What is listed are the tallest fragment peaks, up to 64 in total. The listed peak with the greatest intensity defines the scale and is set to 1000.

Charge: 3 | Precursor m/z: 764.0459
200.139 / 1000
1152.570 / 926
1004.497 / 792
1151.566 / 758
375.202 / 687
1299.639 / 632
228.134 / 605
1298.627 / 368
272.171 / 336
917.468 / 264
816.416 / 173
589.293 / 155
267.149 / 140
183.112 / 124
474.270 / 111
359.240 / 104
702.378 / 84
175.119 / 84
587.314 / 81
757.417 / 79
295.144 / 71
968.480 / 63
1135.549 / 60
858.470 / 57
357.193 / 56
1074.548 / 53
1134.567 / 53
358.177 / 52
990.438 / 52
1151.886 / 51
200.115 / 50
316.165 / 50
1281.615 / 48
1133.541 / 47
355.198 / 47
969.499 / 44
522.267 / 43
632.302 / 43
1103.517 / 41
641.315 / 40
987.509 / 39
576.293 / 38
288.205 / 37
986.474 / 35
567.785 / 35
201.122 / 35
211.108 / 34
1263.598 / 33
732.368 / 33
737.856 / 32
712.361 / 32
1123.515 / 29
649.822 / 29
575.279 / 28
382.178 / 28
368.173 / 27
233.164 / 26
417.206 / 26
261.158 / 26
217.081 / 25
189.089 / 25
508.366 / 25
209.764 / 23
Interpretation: ETGISTGSQELLSETGISLDPR - 90%
Formula: C95H160N26O39
Theoretical neutral mass: 2289.1336 Da
Intensity explained: 9%
Bonds covered: 9 of 21
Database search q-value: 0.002
Peaks accounted for: 272.171 (y2); 175.119 (y1); 587.314 (y5); 757.417 (y7); 858.470 (y8); 1074.548 (y10); 990.438 (b10); 969.499 (y9-H2O); 1103.517 (b11); 987.509 (y9)

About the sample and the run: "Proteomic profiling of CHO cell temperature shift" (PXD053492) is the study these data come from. In terms of species, the sample is from Cricetulus griseus. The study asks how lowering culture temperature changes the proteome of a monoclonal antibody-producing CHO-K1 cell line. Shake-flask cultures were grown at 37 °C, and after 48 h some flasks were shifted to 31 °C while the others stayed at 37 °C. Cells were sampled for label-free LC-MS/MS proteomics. Sample details: strain: CHO-K1 (monoclonal antibody producing); material: cells; medium: SFM-II; treatment: 37 °C (no shift). The proteins underwent trypsin digestion. MS2 spectra: HCD, acquired on Orbitrap Eclipse.